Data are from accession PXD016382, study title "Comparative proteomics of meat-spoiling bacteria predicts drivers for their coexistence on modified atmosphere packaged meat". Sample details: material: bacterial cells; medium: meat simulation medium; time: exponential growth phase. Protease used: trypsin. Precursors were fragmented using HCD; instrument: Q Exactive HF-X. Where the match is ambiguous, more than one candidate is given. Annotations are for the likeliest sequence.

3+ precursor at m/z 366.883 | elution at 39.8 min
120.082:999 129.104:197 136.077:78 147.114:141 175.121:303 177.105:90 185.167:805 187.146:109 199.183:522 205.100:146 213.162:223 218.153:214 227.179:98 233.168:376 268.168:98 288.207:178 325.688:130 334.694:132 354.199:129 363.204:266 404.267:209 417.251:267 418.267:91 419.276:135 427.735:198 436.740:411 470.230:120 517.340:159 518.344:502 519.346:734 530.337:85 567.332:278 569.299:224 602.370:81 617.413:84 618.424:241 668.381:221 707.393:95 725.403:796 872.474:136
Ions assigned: {"175.121": "y1+ +R", "404.267": "y3+ +TK", "567.332": "y4+ +Y", "668.381": "y5+ +T", "334.694": "y5++", "725.403": "y6+ +G", "363.204": "y6++", "872.474": "y7+ +F", "436.740": "y7++", "227.179": "b2+ +IL", "325.688": "y5-H2O++", "707.393": "y6-H2O+", "354.199": "y6-H2O++", "427.735": "y7-H2O++", "199.183": "a2+", "177.105": "FG-CO internal", "205.100": "FG internal", "120.082": "imm. F", "136.077": "imm. Y"}
First choice: ILFGTYTKR
How sure: fairly confident, 90%
Modified residues: none | Theoretical neutral mass: 1097.6233 Da | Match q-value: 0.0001 | Residues whose order the peaks leave open: T7-K8
Likely also present: KPEDVLEIR (3+), giving y2+ 288.207, y3+ 417.251, b4+ 470.230, y4+ 530.337, b5+ 569.299